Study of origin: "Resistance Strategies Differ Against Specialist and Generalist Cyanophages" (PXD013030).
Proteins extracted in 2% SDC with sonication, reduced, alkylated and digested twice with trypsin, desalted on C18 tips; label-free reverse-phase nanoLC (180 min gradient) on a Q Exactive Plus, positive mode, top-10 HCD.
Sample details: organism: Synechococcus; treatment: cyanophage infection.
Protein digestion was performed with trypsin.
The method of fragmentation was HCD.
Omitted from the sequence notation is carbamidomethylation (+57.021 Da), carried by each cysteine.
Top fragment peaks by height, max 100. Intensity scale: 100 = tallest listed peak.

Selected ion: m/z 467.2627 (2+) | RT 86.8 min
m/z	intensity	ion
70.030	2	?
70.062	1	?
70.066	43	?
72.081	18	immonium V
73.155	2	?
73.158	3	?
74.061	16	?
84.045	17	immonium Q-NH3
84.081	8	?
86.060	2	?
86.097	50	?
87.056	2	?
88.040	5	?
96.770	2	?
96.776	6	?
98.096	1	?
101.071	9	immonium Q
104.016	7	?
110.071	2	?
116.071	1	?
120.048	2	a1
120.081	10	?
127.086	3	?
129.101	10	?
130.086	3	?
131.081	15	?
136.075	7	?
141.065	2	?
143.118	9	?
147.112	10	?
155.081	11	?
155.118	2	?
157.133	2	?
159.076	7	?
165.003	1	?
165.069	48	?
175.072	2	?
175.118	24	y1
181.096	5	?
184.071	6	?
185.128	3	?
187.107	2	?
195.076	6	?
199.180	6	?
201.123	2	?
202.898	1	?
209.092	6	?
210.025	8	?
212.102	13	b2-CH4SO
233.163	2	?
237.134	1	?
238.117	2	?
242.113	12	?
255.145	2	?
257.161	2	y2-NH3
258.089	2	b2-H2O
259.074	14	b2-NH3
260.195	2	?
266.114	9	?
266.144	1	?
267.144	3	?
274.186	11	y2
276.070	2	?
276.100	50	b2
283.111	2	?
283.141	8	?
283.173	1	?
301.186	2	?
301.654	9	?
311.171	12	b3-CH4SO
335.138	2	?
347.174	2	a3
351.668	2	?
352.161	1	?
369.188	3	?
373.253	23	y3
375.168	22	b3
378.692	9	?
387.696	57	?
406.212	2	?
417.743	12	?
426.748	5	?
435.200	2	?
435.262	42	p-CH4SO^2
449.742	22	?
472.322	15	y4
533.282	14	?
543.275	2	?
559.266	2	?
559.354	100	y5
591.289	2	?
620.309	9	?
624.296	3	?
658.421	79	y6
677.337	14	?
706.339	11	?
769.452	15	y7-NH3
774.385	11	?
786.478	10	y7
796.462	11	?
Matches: {"M[Oxidation]QVSVVVR": "99%"}
Error: -0.5 ppm | Bonds covered: 7 of 7 | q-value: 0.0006 | Neutral mass: 932.511 Da | Residues the ladder does not order: none